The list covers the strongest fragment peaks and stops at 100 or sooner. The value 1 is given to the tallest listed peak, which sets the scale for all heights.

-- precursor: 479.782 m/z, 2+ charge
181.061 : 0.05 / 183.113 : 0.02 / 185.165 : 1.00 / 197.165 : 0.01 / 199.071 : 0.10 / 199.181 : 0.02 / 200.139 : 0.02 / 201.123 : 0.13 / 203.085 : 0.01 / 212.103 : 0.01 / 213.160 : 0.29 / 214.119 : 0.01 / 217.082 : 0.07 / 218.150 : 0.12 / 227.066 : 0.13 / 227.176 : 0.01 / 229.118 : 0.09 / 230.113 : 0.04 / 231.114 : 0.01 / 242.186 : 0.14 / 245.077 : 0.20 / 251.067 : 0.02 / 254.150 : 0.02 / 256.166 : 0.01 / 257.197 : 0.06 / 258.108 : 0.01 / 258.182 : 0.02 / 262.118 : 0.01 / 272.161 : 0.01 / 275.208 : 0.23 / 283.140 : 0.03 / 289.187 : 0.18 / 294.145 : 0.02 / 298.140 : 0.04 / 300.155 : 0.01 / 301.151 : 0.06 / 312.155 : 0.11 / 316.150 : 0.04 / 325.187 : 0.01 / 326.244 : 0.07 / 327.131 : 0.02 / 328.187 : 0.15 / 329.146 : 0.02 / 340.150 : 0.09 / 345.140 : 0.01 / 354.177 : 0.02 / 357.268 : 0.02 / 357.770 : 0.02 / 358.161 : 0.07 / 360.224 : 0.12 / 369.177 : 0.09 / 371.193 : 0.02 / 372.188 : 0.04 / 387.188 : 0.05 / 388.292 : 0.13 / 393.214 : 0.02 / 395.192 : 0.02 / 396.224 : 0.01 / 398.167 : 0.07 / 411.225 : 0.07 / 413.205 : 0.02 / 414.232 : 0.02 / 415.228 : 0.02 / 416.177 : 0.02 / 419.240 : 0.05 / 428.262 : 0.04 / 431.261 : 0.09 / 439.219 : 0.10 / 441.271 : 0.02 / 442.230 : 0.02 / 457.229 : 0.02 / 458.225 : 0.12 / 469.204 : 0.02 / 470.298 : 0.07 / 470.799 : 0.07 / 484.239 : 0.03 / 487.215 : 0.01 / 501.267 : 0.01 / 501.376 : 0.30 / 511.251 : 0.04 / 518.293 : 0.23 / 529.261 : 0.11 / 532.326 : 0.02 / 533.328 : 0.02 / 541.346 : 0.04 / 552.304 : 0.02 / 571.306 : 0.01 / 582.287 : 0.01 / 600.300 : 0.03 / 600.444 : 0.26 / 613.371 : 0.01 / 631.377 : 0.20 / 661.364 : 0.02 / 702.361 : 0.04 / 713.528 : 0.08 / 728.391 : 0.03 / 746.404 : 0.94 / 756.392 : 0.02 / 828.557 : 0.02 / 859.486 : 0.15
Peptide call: VIDLSAAAAK
Estimated confidence: 99%
Formula: C42H75N11O14
Backbone bonds with an ion: 8 of 9
Source protein: Probable endolytic peptidoglycan transglycosylase RlpA (rlpA-2, Q8KA94)
Position in protein: 141-150
Organism: Chlorobaculum tepidum
Observed mass: 957.549 Da
Order taken from the database: A9-K10
Assigned peaks:
- 185.17: a2
- 200.14: y2-H2O
- 201.12: y2-NH3
- 212.10: int SAA-H2O
- 213.16: b2
- 214.12: int AAA
- 218.15: y2
- 229.12: int ID
- 230.11: int SAA
- 272.16: y3-NH3
- 289.19: y3
- 298.14: int DLS-H2O
- 301.15: int SAAA
- 316.15: int DLS
- 328.19: b3
- 360.22: y4
- 387.19: int DLSA
- 414.23: y5-NH3
- 431.26: y5
- 441.27: b4
- 501.27: y6-NH3
- 518.29: y6
- 613.37: y7-H2O
- 631.38: y7
- 728.39: y8-H2O
- 746.40: y8
- 859.49: y9

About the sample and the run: The sample originates from Chlorobaculum tepidum TLS. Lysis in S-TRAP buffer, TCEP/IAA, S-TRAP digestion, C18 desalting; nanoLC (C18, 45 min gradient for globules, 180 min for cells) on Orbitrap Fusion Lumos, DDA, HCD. Sample conditions: material: extracellular sulfur globules; time: 20 hours post incubation. Proteins were proteolysed with trypsin. MS2 fragmentation method: HCD.